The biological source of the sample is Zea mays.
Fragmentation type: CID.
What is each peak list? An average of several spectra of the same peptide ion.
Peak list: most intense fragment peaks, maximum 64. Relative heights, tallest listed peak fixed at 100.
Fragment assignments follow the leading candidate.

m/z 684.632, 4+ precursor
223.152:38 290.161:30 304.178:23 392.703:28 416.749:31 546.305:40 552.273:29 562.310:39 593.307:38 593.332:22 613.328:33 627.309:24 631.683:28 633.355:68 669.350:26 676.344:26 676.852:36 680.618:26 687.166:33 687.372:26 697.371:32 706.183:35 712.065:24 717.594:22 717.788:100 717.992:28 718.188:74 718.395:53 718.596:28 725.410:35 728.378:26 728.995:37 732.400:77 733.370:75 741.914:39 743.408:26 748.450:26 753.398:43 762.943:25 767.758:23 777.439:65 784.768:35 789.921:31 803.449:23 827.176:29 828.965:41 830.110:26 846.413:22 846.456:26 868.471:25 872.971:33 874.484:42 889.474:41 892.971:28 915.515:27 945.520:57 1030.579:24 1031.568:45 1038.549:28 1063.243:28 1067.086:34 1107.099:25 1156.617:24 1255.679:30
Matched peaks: y4 (562.310), y5 +A (633.355), y6 +V (732.400), y7 +A (803.449), y8 +A (874.484), y11 +AFY (1255.679), y13^2+ +HL (753.398), y17^2+ (945.520), y19^2+ +GL (1030.579), y19^3+ (687.372), y21^3+ +PA (743.408), b6 (676.344), b7 +G (733.370), b8 +L (846.456), b21^3+ (725.410), a2 (223.152)
Proposed sequence: HLWAPAGLLSLAHLAFYAAVAHHLR 90%
Theoretical neutral mass: 2734.4972 Da
Cleavages seen: 11 of 24
Order not fixed by the main ion series: H1-A4, P5-A6, L9-A12, H13-L14, A15-Y17, H22-R25